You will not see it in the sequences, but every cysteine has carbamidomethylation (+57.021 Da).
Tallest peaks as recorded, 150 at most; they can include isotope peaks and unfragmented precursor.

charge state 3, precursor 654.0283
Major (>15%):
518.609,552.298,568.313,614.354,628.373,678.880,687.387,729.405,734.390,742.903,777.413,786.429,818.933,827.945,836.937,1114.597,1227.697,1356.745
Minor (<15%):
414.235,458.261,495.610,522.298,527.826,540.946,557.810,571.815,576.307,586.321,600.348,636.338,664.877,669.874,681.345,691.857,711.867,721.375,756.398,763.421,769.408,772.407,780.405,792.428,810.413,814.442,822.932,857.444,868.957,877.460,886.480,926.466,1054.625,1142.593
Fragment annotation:
b4	458.261
b6 +GI	628.373
b7 +T	729.405
b8 +G	786.429
b10++ +KE	522.298
b11 +A	1114.597
b11++	557.810
b12 +L	1227.697
b12++	614.354
b13 +E	1356.745
b13++	678.880
b14++ +Q	742.903
b16++ +ST	836.937
b17++ +V	886.480
y6-H2O	586.321
b8-NH3	769.408
b13-H2O++	669.874
b14-NH3++	734.390
b15-H2O++	777.413
b16-H2O++	827.945
b17-H2O++	877.460
LKDG internal	414.235
Proposed sequence: TLKDGITGKEALEQSTVAV
Confidence: near certain, 99%
Also possible: none in contention
PTMs: none
Elemental formula: C84H146N22O31
Calculated mass: 1959.0524 Da
Intensity explained: 62%
Cleavages seen: 11 of 18
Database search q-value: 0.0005
Precursor neutral mass: 1959.063 Da
Order not fixed by the main ion series: T1-D4, G5-I6, K9-E10, S15-T16, A18-V19

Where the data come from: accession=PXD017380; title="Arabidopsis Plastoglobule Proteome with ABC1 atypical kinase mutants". Organism: Arabidopsis thaliana. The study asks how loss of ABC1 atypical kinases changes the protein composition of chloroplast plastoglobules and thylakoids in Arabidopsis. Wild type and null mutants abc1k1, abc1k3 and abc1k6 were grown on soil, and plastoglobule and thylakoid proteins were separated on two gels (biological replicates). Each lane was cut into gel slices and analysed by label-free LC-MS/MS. Experimental condition: strain: Col-0; time: 2.5 weeks growth; medium: soil, 16 hour photoperiod. Digested with trypsin. MS/MS acquired on Q Exactive.